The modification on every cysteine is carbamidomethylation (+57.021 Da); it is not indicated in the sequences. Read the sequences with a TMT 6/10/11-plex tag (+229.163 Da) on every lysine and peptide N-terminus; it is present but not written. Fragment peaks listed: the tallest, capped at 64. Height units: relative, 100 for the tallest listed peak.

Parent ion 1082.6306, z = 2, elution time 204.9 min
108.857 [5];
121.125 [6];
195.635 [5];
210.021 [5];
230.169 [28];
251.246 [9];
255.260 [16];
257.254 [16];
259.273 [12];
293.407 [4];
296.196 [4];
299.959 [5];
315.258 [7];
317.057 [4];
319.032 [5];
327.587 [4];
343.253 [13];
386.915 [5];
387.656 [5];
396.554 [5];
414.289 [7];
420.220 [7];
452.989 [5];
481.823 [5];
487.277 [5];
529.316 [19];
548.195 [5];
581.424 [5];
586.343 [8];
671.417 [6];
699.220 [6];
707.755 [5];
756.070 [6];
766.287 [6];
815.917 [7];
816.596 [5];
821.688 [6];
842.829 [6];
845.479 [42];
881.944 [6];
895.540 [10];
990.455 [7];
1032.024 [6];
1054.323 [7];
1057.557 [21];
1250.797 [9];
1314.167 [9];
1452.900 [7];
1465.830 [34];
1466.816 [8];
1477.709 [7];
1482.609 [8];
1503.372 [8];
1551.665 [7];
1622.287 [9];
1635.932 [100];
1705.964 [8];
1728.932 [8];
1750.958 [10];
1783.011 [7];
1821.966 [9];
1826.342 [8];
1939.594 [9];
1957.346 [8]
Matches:
* IAN[+0.9840]GLPVVIPDVNLVSSAR: 0.99
PTMs: deamidation on N3; Formula: C94[13C]4H167N24[15N]O29; Calculated mass: 2163.2466 Da; Error: +0.0 ppm; Intensity explained: 47%; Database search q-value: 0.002; Source protein: Hypoxia-inducible factor 1-alpha inhibitor (HIF hydroxylase) (MGAL_10B038107, A0A8B6HCC6); Protein positions: 40-58; Species: Mytilus galloprovincialis; Observed mass: 2163.247 Da; Residues the ladder does not order: P6-V7, V8-I9, P10-D11, V12-V15, S16-R19
Peak assignments:
intact tag	230.169
int(PVV)	296.196
a1	315.258
b1	343.253
b2	414.289
y4	420.220
b3	529.316
b4	586.343
y8	845.479
b7	895.540
y10	1057.557
y14	1465.830
y16	1635.932
y17	1750.958

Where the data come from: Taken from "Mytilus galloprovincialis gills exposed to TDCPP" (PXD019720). In terms of species, the sample is from Mytilus galloprovincialis. The sample: run type: fraction series; material: gills; mixed conditions: control, solvent control (acetone) and TDCPP 10 µg/L at 7 and 28 days; extract: high pH reversed-phase peptide fraction; fraction: fraction 6. The protein sample was treated with trypsin for digestion. Note that the instrument was LTQ Orbitrap Elite.